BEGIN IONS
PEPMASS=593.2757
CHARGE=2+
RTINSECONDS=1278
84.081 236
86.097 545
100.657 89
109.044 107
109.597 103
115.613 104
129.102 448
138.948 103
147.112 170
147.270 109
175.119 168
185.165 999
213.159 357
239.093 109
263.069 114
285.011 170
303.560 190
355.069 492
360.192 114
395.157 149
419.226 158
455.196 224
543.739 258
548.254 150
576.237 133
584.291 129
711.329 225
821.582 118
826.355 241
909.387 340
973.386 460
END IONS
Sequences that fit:
1. VIM[+15.9949]DYESQGK: 99%
Elemental formula: C50H80N12O19S
Mass error: -1.3 ppm
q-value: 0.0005
Explained peaks: 185.165 (a2) | 86.097 (L/I immonium) | 973.386 (y8) | 129.102 (y1-H2O) | 213.159 (b2) | 909.387 (y8-CH4SO) | 543.739 (y9 2+) | 826.355 (y7) | 84.081 (K-NH3 immonium) | 711.329 (y6) | 147.112 (y1) | 419.226 (y4) | 360.192 (b3) | 263.069 (int(M[+15.9949]D))

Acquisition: Species of origin: Bos taurus. Experimental condition: strain: German Holstein; material: kidney cortex and medulla; medium: total mixed ration, 15% crude protein. The sample was digested using trypsin. For these measurements the instrument was Q Exactive HF.